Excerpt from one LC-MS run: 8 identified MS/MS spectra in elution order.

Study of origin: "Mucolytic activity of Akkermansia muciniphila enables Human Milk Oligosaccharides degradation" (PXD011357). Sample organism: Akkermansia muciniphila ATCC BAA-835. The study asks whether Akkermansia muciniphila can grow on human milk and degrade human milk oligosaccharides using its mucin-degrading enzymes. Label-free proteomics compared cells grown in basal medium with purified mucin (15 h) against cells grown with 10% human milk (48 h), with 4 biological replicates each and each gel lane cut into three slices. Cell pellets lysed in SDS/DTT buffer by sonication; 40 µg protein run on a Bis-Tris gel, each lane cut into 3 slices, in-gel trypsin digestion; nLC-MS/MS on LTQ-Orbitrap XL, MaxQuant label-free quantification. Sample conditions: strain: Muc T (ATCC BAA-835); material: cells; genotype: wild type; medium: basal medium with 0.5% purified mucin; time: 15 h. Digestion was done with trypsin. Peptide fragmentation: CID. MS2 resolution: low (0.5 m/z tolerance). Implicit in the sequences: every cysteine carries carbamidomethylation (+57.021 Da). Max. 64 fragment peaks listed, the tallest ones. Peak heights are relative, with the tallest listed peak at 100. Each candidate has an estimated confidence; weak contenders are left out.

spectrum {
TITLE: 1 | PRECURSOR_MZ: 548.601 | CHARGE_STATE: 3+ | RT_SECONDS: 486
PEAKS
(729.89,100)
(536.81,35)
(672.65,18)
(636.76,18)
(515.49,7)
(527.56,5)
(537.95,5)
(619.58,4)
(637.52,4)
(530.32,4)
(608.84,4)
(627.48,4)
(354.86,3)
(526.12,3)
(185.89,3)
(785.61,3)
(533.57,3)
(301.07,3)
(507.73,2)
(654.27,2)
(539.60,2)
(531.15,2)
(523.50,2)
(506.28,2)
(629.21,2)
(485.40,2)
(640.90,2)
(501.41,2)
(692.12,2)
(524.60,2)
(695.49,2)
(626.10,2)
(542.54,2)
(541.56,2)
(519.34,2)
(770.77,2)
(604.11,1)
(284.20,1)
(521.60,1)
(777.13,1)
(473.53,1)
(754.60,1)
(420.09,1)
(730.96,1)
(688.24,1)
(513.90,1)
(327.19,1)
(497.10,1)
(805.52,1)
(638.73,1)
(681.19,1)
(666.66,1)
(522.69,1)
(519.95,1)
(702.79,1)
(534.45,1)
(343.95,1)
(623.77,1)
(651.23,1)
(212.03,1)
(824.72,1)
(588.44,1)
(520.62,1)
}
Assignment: GQDAPATDSATPEKQK, probability 90%
Modified residues: none
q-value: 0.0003
Species: Akkermansia muciniphila
Observed mass: 1642.781 Da
Interpreted peaks:
| m/z | ion |
|---|---|
| 636.76 | y_12^2+ |
| 672.65 | y_13^2+ |
| 729.89 | y_14^2+ |
| 185.89 | b_2 |
| 301.07 | b_3 |

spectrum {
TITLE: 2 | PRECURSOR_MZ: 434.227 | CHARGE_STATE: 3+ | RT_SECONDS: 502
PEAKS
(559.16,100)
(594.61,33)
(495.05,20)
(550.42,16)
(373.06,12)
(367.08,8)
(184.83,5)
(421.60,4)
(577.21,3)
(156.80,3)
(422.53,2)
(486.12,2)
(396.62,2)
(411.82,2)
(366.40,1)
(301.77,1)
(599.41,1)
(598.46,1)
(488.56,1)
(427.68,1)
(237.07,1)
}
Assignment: LAQEQEEAARR, probability 99%
Modified residues: none
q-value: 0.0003
Species: Akkermansia muciniphila
Observed mass: 1299.659 Da
Interpreted peaks:
| m/z | ion |
|---|---|
| 495.05 | y_8^2+ |
| 559.16 | y_9^2+ |
| 373.06 | y_9^3+ |
| 594.61 | y_10^2+ |

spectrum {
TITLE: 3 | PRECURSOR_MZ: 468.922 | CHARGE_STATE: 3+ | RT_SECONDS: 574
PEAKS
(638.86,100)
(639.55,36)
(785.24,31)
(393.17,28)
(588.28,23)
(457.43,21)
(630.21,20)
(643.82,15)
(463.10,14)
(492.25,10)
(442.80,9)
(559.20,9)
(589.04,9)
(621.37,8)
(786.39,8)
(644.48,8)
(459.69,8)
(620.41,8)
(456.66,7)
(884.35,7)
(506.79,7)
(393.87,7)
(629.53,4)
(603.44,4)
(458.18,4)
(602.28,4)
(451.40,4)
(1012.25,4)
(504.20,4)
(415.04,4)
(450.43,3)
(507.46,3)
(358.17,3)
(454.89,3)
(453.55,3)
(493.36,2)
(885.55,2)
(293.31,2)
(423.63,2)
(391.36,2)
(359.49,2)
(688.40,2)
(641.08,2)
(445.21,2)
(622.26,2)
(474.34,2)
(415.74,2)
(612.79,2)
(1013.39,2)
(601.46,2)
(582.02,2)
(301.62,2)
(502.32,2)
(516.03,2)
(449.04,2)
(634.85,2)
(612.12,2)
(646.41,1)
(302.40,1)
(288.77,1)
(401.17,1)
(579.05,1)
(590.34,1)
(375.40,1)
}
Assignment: KTYKVPENSPGGK, probability 99%
Modified residues: none
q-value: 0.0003
Species: Akkermansia muciniphila
Observed mass: 1403.744 Da
Interpreted peaks:
| m/z | ion |
|---|---|
| 358.17 | y_4 |
| 559.20 | y_6 |
| 688.40 | y_7 |
| 785.24 | y_8 |
| 884.35 | y_9 |
| 442.80 | y_9^2+ |
| 506.79 | y_10^2+ |
| 588.28 | y_11^2+ |
| 638.86 | y_12^2+ |
| 620.41 | b_5 |
| 423.63 | b_7^2+ |
| 504.20 | b_4-NH3 |
| 602.28 | b_5-H2O |
| 393.17 | b_3 or y_8^2+ |
| 463.10 | prec-H2O^3+ |
| 786.39 | y_8 isotope |
| 885.55 | y_9 isotope |

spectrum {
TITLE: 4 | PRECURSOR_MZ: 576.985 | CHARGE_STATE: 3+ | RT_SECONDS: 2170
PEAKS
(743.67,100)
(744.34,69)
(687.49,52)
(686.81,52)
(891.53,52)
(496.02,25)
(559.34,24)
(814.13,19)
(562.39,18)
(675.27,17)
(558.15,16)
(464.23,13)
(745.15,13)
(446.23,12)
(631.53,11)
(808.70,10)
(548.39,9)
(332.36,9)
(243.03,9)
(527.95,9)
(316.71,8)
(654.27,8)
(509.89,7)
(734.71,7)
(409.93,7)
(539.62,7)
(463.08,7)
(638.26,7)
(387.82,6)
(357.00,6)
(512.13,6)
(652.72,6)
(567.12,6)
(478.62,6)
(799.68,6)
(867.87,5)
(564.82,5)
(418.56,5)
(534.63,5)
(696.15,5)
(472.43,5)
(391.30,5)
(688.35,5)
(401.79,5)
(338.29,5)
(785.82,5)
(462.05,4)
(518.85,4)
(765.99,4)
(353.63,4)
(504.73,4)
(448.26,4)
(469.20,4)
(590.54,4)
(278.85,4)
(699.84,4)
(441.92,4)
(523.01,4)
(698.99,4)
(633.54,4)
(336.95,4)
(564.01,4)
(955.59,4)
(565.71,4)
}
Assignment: LENPEKPFVVIMGGAK, probability 99%
Modified residues: none
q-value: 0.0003
Species: Akkermansia muciniphila
Observed mass: 1727.933 Da
Interpreted peaks:
| m/z | ion |
|---|---|
| 332.36 | y_4 |
| 675.27 | y_7 |
| 387.82 | y_8^2+ |
| 509.89 | y_10^2+ |
| 686.81 | y_13^2+ |
| 743.67 | y_14^2+ |
| 808.70 | y_15^2+ |
| 243.03 | b_2 |
| 955.59 | b_8 |
| 527.95 | b_9^2+ |
| 446.23 | y_5-NH3 |
| 559.34 | y_6-NH3 |

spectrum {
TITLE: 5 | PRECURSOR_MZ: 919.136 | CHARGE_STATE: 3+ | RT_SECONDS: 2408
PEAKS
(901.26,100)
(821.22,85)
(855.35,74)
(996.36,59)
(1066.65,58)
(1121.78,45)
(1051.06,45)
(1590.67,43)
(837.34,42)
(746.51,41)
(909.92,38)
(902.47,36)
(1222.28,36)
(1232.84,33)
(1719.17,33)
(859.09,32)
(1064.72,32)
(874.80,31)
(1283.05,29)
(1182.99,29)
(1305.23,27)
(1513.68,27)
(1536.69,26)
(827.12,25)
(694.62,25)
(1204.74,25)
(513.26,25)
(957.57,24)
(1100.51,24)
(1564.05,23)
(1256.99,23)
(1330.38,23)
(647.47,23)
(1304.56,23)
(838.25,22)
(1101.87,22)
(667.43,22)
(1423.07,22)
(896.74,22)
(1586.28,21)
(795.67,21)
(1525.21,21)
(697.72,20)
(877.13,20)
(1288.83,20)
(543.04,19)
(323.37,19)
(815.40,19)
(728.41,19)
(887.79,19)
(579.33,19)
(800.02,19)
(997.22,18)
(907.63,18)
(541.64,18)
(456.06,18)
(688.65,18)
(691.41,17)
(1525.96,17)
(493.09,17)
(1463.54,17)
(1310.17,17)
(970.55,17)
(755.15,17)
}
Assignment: IYESIVKGDNTLEAGTPESFNVLMK, probability 90%
Modified residues: none
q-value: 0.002
Species: Akkermansia muciniphila
Observed mass: 2754.386 Da
Interpreted peaks:
| m/z | ion |
|---|---|
| 1064.72 | y_9 |
| 1222.28 | y_11 |
| 647.47 | y_12^2+ |
| 755.15 | y_21^3+ |
| 827.12 | y_23^3+ |
| 493.09 | b_4 |
| 667.43 | b_12^2+ |
| 1590.67 | b_15 |
| 795.67 | b_15^2+ |
| 1182.99 | b_22^2+ |
| 1305.23 | b_24^2+ |
| 815.40 | b_7-H2O |
| 837.34 | b_16-H2O^2+ |

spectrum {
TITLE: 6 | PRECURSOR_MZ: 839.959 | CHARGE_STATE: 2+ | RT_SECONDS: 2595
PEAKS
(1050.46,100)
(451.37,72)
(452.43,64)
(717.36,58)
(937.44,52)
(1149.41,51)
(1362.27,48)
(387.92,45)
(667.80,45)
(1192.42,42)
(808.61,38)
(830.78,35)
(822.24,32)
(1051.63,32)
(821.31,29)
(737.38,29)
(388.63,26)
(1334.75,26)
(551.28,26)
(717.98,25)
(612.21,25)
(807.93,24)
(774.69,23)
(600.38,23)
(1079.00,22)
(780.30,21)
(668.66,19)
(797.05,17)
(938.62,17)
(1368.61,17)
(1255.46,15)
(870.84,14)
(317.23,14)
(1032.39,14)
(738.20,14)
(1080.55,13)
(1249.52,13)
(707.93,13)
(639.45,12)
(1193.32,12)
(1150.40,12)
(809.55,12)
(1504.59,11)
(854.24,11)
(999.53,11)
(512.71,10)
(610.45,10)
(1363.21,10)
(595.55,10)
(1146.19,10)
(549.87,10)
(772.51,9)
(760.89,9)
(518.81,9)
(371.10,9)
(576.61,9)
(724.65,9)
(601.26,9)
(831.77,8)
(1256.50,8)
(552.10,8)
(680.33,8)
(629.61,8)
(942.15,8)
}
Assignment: MNVGQVLEAHLGIAAR, probability 99%
Modified residues: none
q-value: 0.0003
Species: Akkermansia muciniphila
Observed mass: 1677.903 Da
Interpreted peaks:
| m/z | ion |
|---|---|
| 600.38 | y_6 |
| 737.38 | y_7 |
| 808.61 | y_8 |
| 937.44 | y_9 |
| 1050.46 | y_10 |
| 1149.41 | y_11 |
| 639.45 | y_12^2+ |
| 1334.75 | y_13 |
| 667.80 | y_13^2+ |
| 774.69 | y_15^2+ |
| 942.15 | b_9 |
| 1192.42 | b_11 |
| 1249.52 | b_12 |
| 1504.59 | b_15 |
| 612.21 | b_6-NH3 |
| 854.24 | b_8-NH3 |
| 317.23 | y_3 or a_3 |
| 717.36 | y_14^2+ or b_14^2+ |
| 830.78 | prec-H2O^2+ |
| 738.20 | y_7 isotope |
| 809.55 | y_8 isotope |
| 938.62 | y_9 isotope |
| 1051.63 | y_10 isotope |
| 1150.40 | y_11 isotope |
| 1193.32 | b_11 isotope |

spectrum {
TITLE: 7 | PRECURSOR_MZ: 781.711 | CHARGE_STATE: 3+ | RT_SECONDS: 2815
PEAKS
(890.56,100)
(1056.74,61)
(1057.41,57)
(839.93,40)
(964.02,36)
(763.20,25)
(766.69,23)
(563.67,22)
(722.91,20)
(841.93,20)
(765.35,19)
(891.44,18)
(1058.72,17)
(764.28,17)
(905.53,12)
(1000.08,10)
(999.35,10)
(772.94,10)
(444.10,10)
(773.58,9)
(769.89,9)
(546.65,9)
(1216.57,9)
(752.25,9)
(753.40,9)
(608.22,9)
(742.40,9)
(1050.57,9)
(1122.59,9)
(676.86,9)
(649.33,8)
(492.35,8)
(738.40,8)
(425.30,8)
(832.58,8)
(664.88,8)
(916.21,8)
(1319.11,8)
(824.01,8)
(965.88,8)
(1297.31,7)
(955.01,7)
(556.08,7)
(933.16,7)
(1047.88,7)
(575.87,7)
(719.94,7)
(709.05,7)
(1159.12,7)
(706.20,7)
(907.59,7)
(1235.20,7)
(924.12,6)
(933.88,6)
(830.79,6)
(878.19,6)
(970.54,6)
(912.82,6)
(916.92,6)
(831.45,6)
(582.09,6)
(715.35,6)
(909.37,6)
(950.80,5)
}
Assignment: VMDAFTFSFMGNQALVHGSQR, probability 90%
Modified residues: none
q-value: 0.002
Species: Akkermansia muciniphila
Observed mass: 2342.111 Da
Interpreted peaks:
| m/z | ion |
|---|---|
| 649.33 | y_12^2+ |
| 722.91 | y_13^2+ |
| 766.69 | y_14^2+ |
| 839.93 | y_15^2+ |
| 890.56 | y_16^2+ |
| 964.02 | y_17^2+ |
| 999.35 | y_18^2+ |
| 1056.74 | y_19^2+ |
| 1122.59 | y_20^2+ |
| 1216.57 | b_11-H2O |
| 765.35 | b_14-H2O^2+ |

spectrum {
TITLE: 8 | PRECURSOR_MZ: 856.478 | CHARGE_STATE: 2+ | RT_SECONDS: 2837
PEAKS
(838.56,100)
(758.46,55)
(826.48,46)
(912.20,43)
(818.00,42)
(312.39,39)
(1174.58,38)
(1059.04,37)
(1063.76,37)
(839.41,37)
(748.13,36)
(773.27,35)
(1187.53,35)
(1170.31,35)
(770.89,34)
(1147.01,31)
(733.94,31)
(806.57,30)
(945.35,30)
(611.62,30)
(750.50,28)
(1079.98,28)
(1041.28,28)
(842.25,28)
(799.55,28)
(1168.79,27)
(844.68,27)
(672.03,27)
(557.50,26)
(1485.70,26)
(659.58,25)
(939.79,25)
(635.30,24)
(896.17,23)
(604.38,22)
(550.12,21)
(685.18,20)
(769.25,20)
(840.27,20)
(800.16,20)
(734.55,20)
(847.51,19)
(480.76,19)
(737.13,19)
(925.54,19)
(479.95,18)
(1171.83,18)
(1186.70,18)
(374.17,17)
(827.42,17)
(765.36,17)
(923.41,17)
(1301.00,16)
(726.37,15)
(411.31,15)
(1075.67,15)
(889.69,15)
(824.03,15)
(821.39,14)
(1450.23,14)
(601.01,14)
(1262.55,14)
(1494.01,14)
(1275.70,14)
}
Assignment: LLGQLQDWDGALALAK, probability 90%
Modified residues: none
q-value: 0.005
Species: Akkermansia muciniphila
Observed mass: 1710.941 Da
Interpreted peaks:
| m/z | ion |
|---|---|
| 758.46 | y_8 |
| 1187.53 | y_11 |
| 1485.70 | y_14 |
| 800.16 | y_15^2+ |
| 635.30 | b_6-H2O |
| 750.50 | b_7-H2O |
| 847.51 | prec-H2O^2+ |